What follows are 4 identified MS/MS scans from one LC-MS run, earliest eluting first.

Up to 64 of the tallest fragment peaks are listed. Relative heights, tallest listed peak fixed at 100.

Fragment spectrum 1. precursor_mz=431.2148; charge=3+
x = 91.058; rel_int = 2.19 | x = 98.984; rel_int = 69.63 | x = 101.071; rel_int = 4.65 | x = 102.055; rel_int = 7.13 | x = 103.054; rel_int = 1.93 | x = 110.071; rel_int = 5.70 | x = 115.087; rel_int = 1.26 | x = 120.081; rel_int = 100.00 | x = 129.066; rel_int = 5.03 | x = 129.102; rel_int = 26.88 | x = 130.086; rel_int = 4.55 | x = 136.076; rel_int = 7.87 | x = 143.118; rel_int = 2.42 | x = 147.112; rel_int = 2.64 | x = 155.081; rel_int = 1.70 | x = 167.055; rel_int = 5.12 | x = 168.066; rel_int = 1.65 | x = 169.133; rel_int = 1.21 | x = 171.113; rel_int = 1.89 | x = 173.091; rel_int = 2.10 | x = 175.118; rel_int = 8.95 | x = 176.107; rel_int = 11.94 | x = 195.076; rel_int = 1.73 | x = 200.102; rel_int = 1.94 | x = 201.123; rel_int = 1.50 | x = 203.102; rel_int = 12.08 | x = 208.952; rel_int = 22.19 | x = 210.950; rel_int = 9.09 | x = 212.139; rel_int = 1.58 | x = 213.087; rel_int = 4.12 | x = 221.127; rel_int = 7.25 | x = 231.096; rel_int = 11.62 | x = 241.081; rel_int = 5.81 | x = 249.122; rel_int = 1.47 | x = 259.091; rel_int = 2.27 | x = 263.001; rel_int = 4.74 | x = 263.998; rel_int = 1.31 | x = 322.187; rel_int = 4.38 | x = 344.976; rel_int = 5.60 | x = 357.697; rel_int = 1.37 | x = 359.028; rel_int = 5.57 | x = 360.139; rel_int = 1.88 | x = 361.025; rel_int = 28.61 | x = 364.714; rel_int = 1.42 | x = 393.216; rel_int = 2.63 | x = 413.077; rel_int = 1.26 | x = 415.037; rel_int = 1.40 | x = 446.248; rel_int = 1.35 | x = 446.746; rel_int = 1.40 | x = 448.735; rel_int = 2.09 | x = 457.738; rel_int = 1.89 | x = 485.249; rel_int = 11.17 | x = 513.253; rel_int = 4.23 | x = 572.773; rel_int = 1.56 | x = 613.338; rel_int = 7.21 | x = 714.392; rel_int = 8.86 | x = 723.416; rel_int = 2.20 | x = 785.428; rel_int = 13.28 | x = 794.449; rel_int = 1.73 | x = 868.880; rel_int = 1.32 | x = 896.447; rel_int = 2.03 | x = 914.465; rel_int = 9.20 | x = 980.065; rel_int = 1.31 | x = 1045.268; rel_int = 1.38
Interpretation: FTEEATKYFR (confidence 99%)
Peak labels:
x = 91.058; rel_int = 2.19; ion = none | x = 98.984; rel_int = 69.63; ion = none | x = 101.071; rel_int = 4.65; ion = none | x = 102.055; rel_int = 7.13; ion = immonium E | x = 103.054; rel_int = 1.93; ion = none | x = 110.071; rel_int = 5.70; ion = none | x = 115.087; rel_int = 1.26; ion = none | x = 120.081; rel_int = 100.00; ion = immonium F | x = 129.066; rel_int = 5.03; ion = none | x = 129.102; rel_int = 26.88; ion = none | x = 130.086; rel_int = 4.55; ion = none | x = 136.076; rel_int = 7.87; ion = immonium Y | x = 143.118; rel_int = 2.42; ion = none | x = 147.112; rel_int = 2.64; ion = none | x = 155.081; rel_int = 1.70; ion = none | x = 167.055; rel_int = 5.12; ion = none | x = 168.066; rel_int = 1.65; ion = none | x = 169.133; rel_int = 1.21; ion = none | x = 171.113; rel_int = 1.89; ion = none | x = 173.091; rel_int = 2.10; ion = none | x = 175.118; rel_int = 8.95; ion = y1 | x = 176.107; rel_int = 11.94; ion = none | x = 195.076; rel_int = 1.73; ion = none | x = 200.102; rel_int = 1.94; ion = none | x = 201.123; rel_int = 1.50; ion = none | x = 203.102; rel_int = 12.08; ion = none | x = 208.952; rel_int = 22.19; ion = none | x = 210.950; rel_int = 9.09; ion = none | x = 212.139; rel_int = 1.58; ion = none | x = 213.087; rel_int = 4.12; ion = none | x = 221.127; rel_int = 7.25; ion = a2 | x = 231.096; rel_int = 11.62; ion = none | x = 241.081; rel_int = 5.81; ion = none | x = 249.122; rel_int = 1.47; ion = b2 | x = 259.091; rel_int = 2.27; ion = none | x = 263.001; rel_int = 4.74; ion = none | x = 263.998; rel_int = 1.31; ion = none | x = 322.187; rel_int = 4.38; ion = y2 | x = 344.976; rel_int = 5.60; ion = none | x = 357.697; rel_int = 1.37; ion = y5²⁺ | x = 359.028; rel_int = 5.57; ion = none | x = 360.139; rel_int = 1.88; ion = int TEE | x = 361.025; rel_int = 28.61; ion = none | x = 364.714; rel_int = 1.42; ion = none | x = 393.216; rel_int = 2.63; ion = y6²⁺ | x = 413.077; rel_int = 1.26; ion = none | x = 415.037; rel_int = 1.40; ion = none | x = 446.248; rel_int = 1.35; ion = none | x = 446.746; rel_int = 1.40; ion = none | x = 448.735; rel_int = 2.09; ion = y7-H2O²⁺ | x = 457.738; rel_int = 1.89; ion = y7²⁺ | x = 485.249; rel_int = 11.17; ion = y3 | x = 513.253; rel_int = 4.23; ion = y8-H2O²⁺ | x = 572.773; rel_int = 1.56; ion = none | x = 613.338; rel_int = 7.21; ion = y4 | x = 714.392; rel_int = 8.86; ion = y5 | x = 723.416; rel_int = 2.20; ion = none | x = 785.428; rel_int = 13.28; ion = y6 | x = 794.449; rel_int = 1.73; ion = none | x = 868.880; rel_int = 1.32; ion = none | x = 896.447; rel_int = 2.03; ion = y7-H2O | x = 914.465; rel_int = 9.20; ion = y7 | x = 980.065; rel_int = 1.31; ion = none | x = 1045.268; rel_int = 1.38; ion = none

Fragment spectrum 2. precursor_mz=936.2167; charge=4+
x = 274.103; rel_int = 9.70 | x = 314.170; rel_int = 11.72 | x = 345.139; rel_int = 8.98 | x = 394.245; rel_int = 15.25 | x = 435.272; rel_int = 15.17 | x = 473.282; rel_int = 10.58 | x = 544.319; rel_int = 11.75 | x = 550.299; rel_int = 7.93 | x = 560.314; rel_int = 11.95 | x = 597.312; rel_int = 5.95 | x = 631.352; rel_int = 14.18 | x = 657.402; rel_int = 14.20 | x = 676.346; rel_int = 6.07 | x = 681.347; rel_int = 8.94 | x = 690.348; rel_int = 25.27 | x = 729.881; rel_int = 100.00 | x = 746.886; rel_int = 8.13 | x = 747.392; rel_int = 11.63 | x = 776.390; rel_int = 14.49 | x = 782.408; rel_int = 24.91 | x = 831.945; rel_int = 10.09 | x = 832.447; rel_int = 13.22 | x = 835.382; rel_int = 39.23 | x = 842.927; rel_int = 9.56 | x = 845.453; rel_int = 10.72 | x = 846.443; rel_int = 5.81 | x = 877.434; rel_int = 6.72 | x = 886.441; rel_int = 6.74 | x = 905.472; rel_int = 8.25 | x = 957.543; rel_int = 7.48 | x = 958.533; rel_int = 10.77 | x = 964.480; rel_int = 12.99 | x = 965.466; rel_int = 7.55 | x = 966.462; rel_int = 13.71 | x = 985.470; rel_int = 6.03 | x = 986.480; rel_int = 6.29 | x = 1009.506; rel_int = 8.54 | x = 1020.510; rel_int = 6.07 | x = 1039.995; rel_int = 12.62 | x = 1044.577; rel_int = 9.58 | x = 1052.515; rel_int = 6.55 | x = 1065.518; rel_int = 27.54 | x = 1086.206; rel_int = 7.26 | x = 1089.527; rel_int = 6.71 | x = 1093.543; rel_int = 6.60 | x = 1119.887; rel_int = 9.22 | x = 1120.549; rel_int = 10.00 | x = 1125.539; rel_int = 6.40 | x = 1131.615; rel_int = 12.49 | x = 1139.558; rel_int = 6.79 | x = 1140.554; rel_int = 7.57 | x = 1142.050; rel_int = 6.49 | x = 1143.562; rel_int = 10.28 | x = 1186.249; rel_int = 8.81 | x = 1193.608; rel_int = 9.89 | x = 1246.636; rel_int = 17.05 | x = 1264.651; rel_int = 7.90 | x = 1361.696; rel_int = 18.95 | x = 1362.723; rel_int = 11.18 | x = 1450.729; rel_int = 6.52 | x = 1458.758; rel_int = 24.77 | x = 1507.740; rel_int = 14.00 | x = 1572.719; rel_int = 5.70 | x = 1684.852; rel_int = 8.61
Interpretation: ALEATTEHIRQELAVFC(cam)SPEPPAKTSTPEDFIR at M+1 (confidence 90%)
Peak labels:
x = 274.103; rel_int = 9.70; ion = none | x = 314.170; rel_int = 11.72; ion = b3 | x = 345.139; rel_int = 8.98; ion = none | x = 394.245; rel_int = 15.25; ion = int PPAK | x = 435.272; rel_int = 15.17; ion = y3 | x = 473.282; rel_int = 10.58; ion = none | x = 544.319; rel_int = 11.75; ion = none | x = 550.299; rel_int = 7.93; ion = y4 | x = 560.314; rel_int = 11.95; ion = none | x = 597.312; rel_int = 5.95; ion = y10²⁺ | x = 631.352; rel_int = 14.18; ion = none | x = 657.402; rel_int = 14.20; ion = none | x = 676.346; rel_int = 6.07; ion = none | x = 681.347; rel_int = 8.94; ion = y12²⁺ | x = 690.348; rel_int = 25.27; ion = b12²⁺ | x = 729.881; rel_int = 100.00; ion = y13²⁺ | x = 746.886; rel_int = 8.13; ion = b13²⁺ | x = 747.392; rel_int = 11.63; ion = b13²⁺ 13C | x = 776.390; rel_int = 14.49; ion = y6 | x = 782.408; rel_int = 24.91; ion = b14²⁺ | x = 831.945; rel_int = 10.09; ion = b15²⁺ | x = 832.447; rel_int = 13.22; ion = b15²⁺ 13C | x = 835.382; rel_int = 39.23; ion = b8-H2O | x = 842.927; rel_int = 9.56; ion = y15²⁺ | x = 845.453; rel_int = 10.72; ion = none | x = 846.443; rel_int = 5.81; ion = none | x = 877.434; rel_int = 6.72; ion = y7 | x = 886.441; rel_int = 6.74; ion = y16²⁺ | x = 905.472; rel_int = 8.25; ion = b16²⁺ | x = 957.543; rel_int = 7.48; ion = none | x = 958.533; rel_int = 10.77; ion = none | x = 964.480; rel_int = 12.99; ion = y8 | x = 965.466; rel_int = 7.55; ion = none | x = 966.462; rel_int = 13.71; ion = y17²⁺ | x = 985.470; rel_int = 6.03; ion = none | x = 986.480; rel_int = 6.29; ion = none | x = 1009.506; rel_int = 8.54; ion = none | x = 1020.510; rel_int = 6.07; ion = b18-NH3²⁺ | x = 1039.995; rel_int = 12.62; ion = y18²⁺ | x = 1044.577; rel_int = 9.58; ion = none | x = 1052.515; rel_int = 6.55; ion = none | x = 1065.518; rel_int = 27.54; ion = y9 | x = 1086.206; rel_int = 7.26; ion = none | x = 1089.527; rel_int = 6.71; ion = y19²⁺ | x = 1093.543; rel_int = 6.60; ion = none | x = 1119.887; rel_int = 9.22; ion = none | x = 1120.549; rel_int = 10.00; ion = none | x = 1125.539; rel_int = 6.40; ion = none | x = 1131.615; rel_int = 12.49; ion = none | x = 1139.558; rel_int = 6.79; ion = none | x = 1140.554; rel_int = 7.57; ion = none | x = 1142.050; rel_int = 6.49; ion = b20²⁺ | x = 1143.562; rel_int = 10.28; ion = none | x = 1186.249; rel_int = 8.81; ion = y31³⁺ | x = 1193.608; rel_int = 9.89; ion = y10 | x = 1246.636; rel_int = 17.05; ion = y11-H2O | x = 1264.651; rel_int = 7.90; ion = y11 | x = 1361.696; rel_int = 18.95; ion = y12 | x = 1362.723; rel_int = 11.18; ion = none | x = 1450.729; rel_int = 6.52; ion = none | x = 1458.758; rel_int = 24.77; ion = y13 | x = 1507.740; rel_int = 14.00; ion = none | x = 1572.719; rel_int = 5.70; ion = none | x = 1684.852; rel_int = 8.61; ion = y15

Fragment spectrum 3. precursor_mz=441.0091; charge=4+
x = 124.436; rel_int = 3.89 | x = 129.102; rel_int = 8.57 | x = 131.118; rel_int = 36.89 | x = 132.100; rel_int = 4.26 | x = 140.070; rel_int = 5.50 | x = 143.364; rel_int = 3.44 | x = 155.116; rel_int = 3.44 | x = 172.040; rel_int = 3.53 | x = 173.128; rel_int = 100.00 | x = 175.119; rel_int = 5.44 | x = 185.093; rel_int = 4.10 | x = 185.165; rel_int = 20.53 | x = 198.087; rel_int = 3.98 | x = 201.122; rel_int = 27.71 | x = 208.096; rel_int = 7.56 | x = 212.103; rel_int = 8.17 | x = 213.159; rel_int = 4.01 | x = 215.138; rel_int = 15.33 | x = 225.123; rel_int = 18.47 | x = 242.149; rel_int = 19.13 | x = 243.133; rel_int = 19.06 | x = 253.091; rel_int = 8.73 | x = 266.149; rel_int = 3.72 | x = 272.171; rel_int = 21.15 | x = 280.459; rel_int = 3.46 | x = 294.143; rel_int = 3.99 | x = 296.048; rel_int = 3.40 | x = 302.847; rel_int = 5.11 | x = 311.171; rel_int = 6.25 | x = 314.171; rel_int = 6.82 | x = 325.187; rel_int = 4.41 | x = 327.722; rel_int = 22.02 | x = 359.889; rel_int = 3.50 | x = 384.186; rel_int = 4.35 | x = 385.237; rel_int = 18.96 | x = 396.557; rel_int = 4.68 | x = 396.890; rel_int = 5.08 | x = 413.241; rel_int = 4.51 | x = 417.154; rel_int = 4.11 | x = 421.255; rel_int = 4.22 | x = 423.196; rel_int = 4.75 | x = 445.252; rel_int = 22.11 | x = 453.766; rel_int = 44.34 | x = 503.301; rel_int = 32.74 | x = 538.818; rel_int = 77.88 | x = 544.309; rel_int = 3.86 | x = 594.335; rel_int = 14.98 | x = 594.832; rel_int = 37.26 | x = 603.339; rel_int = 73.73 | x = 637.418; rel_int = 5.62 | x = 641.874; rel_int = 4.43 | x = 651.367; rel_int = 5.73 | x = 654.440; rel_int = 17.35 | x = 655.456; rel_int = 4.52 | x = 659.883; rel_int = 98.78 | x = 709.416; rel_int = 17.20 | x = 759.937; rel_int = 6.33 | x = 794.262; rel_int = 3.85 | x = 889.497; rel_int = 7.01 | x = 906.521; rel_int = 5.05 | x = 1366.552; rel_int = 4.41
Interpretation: LQTVLEAVHDLLRPR at M+1 (confidence 90%)
Peak labels:
x = 124.436; rel_int = 3.89; ion = none | x = 129.102; rel_int = 8.57; ion = none | x = 131.118; rel_int = 36.89; ion = none | x = 132.100; rel_int = 4.26; ion = none | x = 140.070; rel_int = 5.50; ion = none | x = 143.364; rel_int = 3.44; ion = none | x = 155.116; rel_int = 3.44; ion = none | x = 172.040; rel_int = 3.53; ion = none | x = 173.128; rel_int = 100.00; ion = int TV-CO | x = 175.119; rel_int = 5.44; ion = y1 | x = 185.093; rel_int = 4.10; ion = none | x = 185.165; rel_int = 20.53; ion = int VL-CO | x = 198.087; rel_int = 3.98; ion = none | x = 201.122; rel_int = 27.71; ion = int TV | x = 208.096; rel_int = 7.56; ion = none | x = 212.103; rel_int = 8.17; ion = none | x = 213.159; rel_int = 4.01; ion = int VL | x = 215.138; rel_int = 15.33; ion = int LE-CO | x = 225.123; rel_int = 18.47; ion = b2-NH3 | x = 242.149; rel_int = 19.13; ion = b2 | x = 243.133; rel_int = 19.06; ion = int LE | x = 253.091; rel_int = 8.73; ion = int HD | x = 266.149; rel_int = 3.72; ion = none | x = 272.171; rel_int = 21.15; ion = y2 | x = 280.459; rel_int = 3.46; ion = none | x = 294.143; rel_int = 3.99; ion = none | x = 296.048; rel_int = 3.40; ion = none | x = 302.847; rel_int = 5.11; ion = y7³⁺ | x = 311.171; rel_int = 6.25; ion = none | x = 314.171; rel_int = 6.82; ion = int LEA | x = 325.187; rel_int = 4.41; ion = b3-H2O | x = 327.722; rel_int = 22.02; ion = y5²⁺ | x = 359.889; rel_int = 3.50; ion = none | x = 384.186; rel_int = 4.35; ion = none | x = 385.237; rel_int = 18.96; ion = y6²⁺ | x = 396.557; rel_int = 4.68; ion = none | x = 396.890; rel_int = 5.08; ion = none | x = 413.241; rel_int = 4.51; ion = int VLEA | x = 417.154; rel_int = 4.11; ion = none | x = 421.255; rel_int = 4.22; ion = none | x = 423.196; rel_int = 4.75; ion = int AVHD | x = 445.252; rel_int = 22.11; ion = y7-NH3²⁺ | x = 453.766; rel_int = 44.34; ion = y7²⁺ | x = 503.301; rel_int = 32.74; ion = y8²⁺ | x = 538.818; rel_int = 77.88; ion = y9²⁺ | x = 544.309; rel_int = 3.86; ion = none | x = 594.335; rel_int = 14.98; ion = y10-H2O²⁺ | x = 594.832; rel_int = 37.26; ion = y10-NH3²⁺ | x = 603.339; rel_int = 73.73; ion = y10²⁺ | x = 637.418; rel_int = 5.62; ion = y5-NH3 | x = 641.874; rel_int = 4.43; ion = none | x = 651.367; rel_int = 5.73; ion = y11-NH3²⁺ | x = 654.440; rel_int = 17.35; ion = y5 | x = 655.456; rel_int = 4.52; ion = none | x = 659.883; rel_int = 98.78; ion = y11²⁺ | x = 709.416; rel_int = 17.20; ion = y12²⁺ | x = 759.937; rel_int = 6.33; ion = y13²⁺ | x = 794.262; rel_int = 3.85; ion = none | x = 889.497; rel_int = 7.01; ion = y7-NH3 | x = 906.521; rel_int = 5.05; ion = y7 | x = 1366.552; rel_int = 4.41; ion = none

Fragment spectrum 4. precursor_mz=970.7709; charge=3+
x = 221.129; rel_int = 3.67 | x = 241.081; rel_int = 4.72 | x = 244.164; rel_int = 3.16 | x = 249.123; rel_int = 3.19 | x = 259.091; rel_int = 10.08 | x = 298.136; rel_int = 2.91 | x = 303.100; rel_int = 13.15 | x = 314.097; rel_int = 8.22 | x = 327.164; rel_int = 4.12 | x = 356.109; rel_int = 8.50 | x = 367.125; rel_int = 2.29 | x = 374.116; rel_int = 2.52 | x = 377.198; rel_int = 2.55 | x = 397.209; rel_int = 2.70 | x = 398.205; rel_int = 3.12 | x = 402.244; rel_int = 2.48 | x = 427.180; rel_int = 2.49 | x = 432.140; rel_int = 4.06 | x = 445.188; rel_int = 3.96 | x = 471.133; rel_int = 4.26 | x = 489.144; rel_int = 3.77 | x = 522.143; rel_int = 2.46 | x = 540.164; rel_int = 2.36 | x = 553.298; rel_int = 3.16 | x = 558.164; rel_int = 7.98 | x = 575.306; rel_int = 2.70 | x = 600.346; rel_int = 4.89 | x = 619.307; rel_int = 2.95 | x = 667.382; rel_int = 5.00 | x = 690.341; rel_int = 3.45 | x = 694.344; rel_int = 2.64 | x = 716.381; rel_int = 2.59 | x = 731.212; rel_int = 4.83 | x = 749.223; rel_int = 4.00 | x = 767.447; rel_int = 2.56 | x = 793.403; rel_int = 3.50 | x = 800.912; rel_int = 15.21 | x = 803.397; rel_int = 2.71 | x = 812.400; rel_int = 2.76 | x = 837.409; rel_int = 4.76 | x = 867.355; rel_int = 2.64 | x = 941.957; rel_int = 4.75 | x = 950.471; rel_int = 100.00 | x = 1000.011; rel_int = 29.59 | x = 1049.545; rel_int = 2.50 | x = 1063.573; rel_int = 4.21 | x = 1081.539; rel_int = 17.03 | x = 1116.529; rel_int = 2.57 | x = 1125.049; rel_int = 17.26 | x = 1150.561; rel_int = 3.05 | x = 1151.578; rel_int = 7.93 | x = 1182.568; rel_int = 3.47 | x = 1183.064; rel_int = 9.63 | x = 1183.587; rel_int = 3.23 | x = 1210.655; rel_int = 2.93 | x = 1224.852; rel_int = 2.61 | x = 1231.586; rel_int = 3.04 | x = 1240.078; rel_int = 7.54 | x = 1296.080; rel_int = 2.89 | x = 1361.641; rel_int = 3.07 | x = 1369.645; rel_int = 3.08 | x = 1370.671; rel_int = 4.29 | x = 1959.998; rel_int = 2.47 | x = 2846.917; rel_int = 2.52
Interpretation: (ac)-MEEDDSYVPSDLTAEERQELENIR (confidence 90%)
Peak labels:
x = 221.129; rel_int = 3.67; ion = none | x = 241.081; rel_int = 4.72; ion = int EE-H2O | x = 244.164; rel_int = 3.16; ion = none | x = 249.123; rel_int = 3.19; ion = none | x = 259.091; rel_int = 10.08; ion = int EE | x = 298.136; rel_int = 2.91; ion = none | x = 303.100; rel_int = 13.15; ion = b2 | x = 314.097; rel_int = 8.22; ion = none | x = 327.164; rel_int = 4.12; ion = none | x = 356.109; rel_int = 8.50; ion = int EED-H2O | x = 367.125; rel_int = 2.29; ion = none | x = 374.116; rel_int = 2.52; ion = int EED | x = 377.198; rel_int = 2.55; ion = none | x = 397.209; rel_int = 2.70; ion = none | x = 398.205; rel_int = 3.12; ion = none | x = 402.244; rel_int = 2.48; ion = y3 | x = 427.180; rel_int = 2.49; ion = none | x = 432.140; rel_int = 4.06; ion = b3 | x = 445.188; rel_int = 3.96; ion = none | x = 471.133; rel_int = 4.26; ion = none | x = 489.144; rel_int = 3.77; ion = int EEDD | x = 522.143; rel_int = 2.46; ion = none | x = 540.164; rel_int = 2.36; ion = none | x = 553.298; rel_int = 3.16; ion = none | x = 558.164; rel_int = 7.98; ion = none | x = 575.306; rel_int = 2.70; ion = none | x = 600.346; rel_int = 4.89; ion = none | x = 619.307; rel_int = 2.95; ion = none | x = 667.382; rel_int = 5.00; ion = none | x = 690.341; rel_int = 3.45; ion = none | x = 694.344; rel_int = 2.64; ion = none | x = 716.381; rel_int = 2.59; ion = none | x = 731.212; rel_int = 4.83; ion = b6-H2O | x = 749.223; rel_int = 4.00; ion = b6 | x = 767.447; rel_int = 2.56; ion = none | x = 793.403; rel_int = 3.50; ion = none | x = 800.912; rel_int = 15.21; ion = y13²⁺ | x = 803.397; rel_int = 2.71; ion = none | x = 812.400; rel_int = 2.76; ion = none | x = 837.409; rel_int = 4.76; ion = none | x = 867.355; rel_int = 2.64; ion = none | x = 941.957; rel_int = 4.75; ion = y16-NH3²⁺ | x = 950.471; rel_int = 100.00; ion = y16²⁺ | x = 1000.011; rel_int = 29.59; ion = y17²⁺ | x = 1049.545; rel_int = 2.50; ion = none | x = 1063.573; rel_int = 4.21; ion = none | x = 1081.539; rel_int = 17.03; ion = y18²⁺ | x = 1116.529; rel_int = 2.57; ion = y19-NH3²⁺ | x = 1125.049; rel_int = 17.26; ion = y19²⁺ | x = 1150.561; rel_int = 3.05; ion = none | x = 1151.578; rel_int = 7.93; ion = none | x = 1182.568; rel_int = 3.47; ion = y20²⁺ | x = 1183.064; rel_int = 9.63; ion = y20²⁺ 13C | x = 1183.587; rel_int = 3.23; ion = none | x = 1210.655; rel_int = 2.93; ion = none | x = 1224.852; rel_int = 2.61; ion = none | x = 1231.586; rel_int = 3.04; ion = none | x = 1240.078; rel_int = 7.54; ion = y21²⁺ | x = 1296.080; rel_int = 2.89; ion = y22-NH3²⁺ | x = 1361.641; rel_int = 3.07; ion = none | x = 1369.645; rel_int = 3.08; ion = y11-NH3 | x = 1370.671; rel_int = 4.29; ion = none | x = 1959.998; rel_int = 2.47; ion = none | x = 2846.917; rel_int = 2.52; ion = none

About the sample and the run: The sample was prepared from Homo sapiens. Sample details: clinical group: rheumatoid arthritis; material: CD4+ T cells; treatment: tocilizumab; time: 4 months; method: LC-MS/MS Q Exactive. Digestion of the proteins employed trypsin. Fragmentation mode: HCD.